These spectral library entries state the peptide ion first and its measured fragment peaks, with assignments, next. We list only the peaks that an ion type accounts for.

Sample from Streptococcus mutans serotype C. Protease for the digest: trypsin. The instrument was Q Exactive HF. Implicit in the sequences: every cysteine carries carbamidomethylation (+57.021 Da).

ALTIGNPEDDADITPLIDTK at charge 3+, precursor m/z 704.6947
147.112 ... 126 <y1>
157.134 ... 203 <a2>
183.149 ... 229 <internal PL-CO>
185.128 ... 146 <b2>
187.143 ... 188 <internal LT-CO>
197.128 ... 50 <internal LT-H2O>
199.107 ... 124 <internal TP>
211.143 ... 228 <internal PL>
215.138 ... 152 <internal LT>
227.102 ... 96 <internal PE>
248.160 ... 424 <y2>
268.164 ... 210 <b3-H2O>
286.176 ... 178 <b3>
312.191 ... 55 <internal ITP>
342.129 ... 128 <internal PED>
343.709 ... 156 <y6 2+>
363.186 ... 224 <y3>
381.247 ... 51 <b4-H2O>
439.254 ... 262 <internal PLID>
457.155 ... 246 <internal PEDD>
476.274 ... 173 <y4>
528.193 ... 43 <internal PEDDA>
535.282 ... 50 <y10-NH3 2+>
540.301 ... 142 <internal PLIDT>
552.314 ... 156 <b6-H2O>
553.306 ... 45 <b6-NH3>
570.322 ... 57 <b6>
589.351 ... 93 <y5>
643.222 ... 490 <internal PEDDAD>
668.391 ... 50 <y6-H2O>
686.407 ... 999 <y6>
787.458 ... 470 <y7>
900.527 ... 135 <y8>
1015.556 ... 136 <y9>
1086.585 ... 42 <y10>
1212.531 ... 91 <b12>
P(correct): 99%